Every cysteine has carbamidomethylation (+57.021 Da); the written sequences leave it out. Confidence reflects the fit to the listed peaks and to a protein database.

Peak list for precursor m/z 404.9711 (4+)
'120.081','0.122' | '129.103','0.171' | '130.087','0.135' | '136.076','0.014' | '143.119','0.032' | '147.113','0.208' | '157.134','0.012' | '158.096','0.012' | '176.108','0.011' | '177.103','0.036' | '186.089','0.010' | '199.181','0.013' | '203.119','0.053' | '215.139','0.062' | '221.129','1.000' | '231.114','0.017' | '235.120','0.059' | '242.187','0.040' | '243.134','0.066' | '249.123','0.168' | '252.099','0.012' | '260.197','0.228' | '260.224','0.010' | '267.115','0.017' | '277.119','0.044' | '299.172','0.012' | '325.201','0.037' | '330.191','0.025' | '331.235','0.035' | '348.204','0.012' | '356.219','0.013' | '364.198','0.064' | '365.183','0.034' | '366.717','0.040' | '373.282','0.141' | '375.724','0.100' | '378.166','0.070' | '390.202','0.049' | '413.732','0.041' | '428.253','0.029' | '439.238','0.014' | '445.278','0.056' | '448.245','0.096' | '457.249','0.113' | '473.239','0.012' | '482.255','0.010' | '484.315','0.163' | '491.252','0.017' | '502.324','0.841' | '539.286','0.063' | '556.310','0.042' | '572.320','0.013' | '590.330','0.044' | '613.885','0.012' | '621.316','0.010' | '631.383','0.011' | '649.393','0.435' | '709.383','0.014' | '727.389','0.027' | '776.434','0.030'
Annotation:
- 147.11: y_1 +K
- 260.20: y_2 +L
- 331.24: y_3 +A
- 445.28: y_4 +N
- 235.12: b_2 +HP
- 348.20: b_3 +L
- 590.33: b_5 +LE
- 727.39: b_6 +H
- 364.20: b_6++
- 243.13: b_6+++
- 413.73: b_7++ +V
- 457.25: b_8++ +S
- 129.10: y_1-H2O
- 130.09: y_1-NH3
- 242.19: y_2-H2O
- 428.25: y_4-NH3
- 556.31: y_5-NH3
- 330.19: b_3-H2O
- 572.32: b_5-H2O
- 709.38: b_6-H2O
- 448.25: b_8-H2O++
- 299.17: int. NAL
- 356.22: int. LLE
Suggested sequence: HPLLEHVSMQNALK (confidence 99%)
Elemental formula: C71H117N21O20S
Calculated monoisotopic mass: 1615.8504 Da
Error: +3.0 ppm
Intensity explained: 29%
Backbone bonds with an ion: 10 of 13
Protein match: Polyamine aminopropyltransferase (speE, O25503)
Location: 173-186
Order taken from the database: H1-P2, L4-E5, M9-Q10

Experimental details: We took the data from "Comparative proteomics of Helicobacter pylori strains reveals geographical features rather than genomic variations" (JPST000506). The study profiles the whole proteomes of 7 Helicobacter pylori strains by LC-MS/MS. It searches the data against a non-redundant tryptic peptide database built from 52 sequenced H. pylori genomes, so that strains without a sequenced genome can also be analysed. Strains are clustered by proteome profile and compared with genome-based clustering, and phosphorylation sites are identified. Experimental condition: organism: Helicobacter pylori. Cleaved with trypsin.